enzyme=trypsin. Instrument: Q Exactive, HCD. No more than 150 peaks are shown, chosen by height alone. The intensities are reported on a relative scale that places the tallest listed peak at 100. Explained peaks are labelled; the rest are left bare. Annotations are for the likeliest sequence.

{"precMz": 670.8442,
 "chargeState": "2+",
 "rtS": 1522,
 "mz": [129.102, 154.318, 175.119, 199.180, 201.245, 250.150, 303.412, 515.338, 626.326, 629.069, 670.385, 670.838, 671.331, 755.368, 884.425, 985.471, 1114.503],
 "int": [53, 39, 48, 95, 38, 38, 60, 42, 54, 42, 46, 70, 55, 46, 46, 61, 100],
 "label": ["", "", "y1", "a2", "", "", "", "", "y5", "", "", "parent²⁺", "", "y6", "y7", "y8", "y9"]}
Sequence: LLETEEGKEHR - 0.99
Mods: none
Elemental formula: C56H93N17O21
Intensity explained: 56%
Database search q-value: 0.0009